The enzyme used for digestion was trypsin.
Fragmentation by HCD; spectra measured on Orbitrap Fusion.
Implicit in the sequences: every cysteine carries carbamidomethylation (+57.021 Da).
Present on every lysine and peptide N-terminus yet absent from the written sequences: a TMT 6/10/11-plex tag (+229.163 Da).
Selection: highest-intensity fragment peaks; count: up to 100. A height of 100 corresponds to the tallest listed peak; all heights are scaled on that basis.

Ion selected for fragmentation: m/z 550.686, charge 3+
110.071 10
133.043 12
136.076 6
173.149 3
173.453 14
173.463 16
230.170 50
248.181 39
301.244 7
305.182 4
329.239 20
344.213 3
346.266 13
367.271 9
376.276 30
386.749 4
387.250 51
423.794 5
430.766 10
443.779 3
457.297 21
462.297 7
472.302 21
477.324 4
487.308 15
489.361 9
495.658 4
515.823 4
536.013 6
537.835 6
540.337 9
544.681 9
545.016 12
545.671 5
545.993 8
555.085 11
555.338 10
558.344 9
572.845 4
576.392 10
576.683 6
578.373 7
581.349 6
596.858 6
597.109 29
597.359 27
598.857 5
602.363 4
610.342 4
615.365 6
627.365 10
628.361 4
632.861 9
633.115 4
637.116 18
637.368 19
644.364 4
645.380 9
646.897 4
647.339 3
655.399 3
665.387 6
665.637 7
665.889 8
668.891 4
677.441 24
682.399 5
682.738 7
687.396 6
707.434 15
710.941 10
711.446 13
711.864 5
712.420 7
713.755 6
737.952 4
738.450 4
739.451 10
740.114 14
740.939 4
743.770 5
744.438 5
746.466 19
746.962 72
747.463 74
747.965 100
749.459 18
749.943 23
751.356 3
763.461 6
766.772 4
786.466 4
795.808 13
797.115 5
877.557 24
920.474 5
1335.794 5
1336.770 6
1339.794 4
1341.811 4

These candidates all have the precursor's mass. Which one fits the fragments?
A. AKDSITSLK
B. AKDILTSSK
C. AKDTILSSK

A, that is, AKDSITSLK. Matching the b and y ions to the spectrum gives 10 for A, 3 for B and 3 for C.

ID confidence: almost certain, 99%
Labelled peaks: {"whole tag": 230.170, "y1": 376.276, "b3^2+": 387.250, "b4^2+": 430.766, "b5^2+": 487.308, "y2": 489.361, "b6^2+": 537.835, "prec-H2O^3+": 544.681, "prec-NH3^3+": 545.016, "y3": 576.392, "b7^2+": 581.349, "y4": 677.441, "y6": 877.557}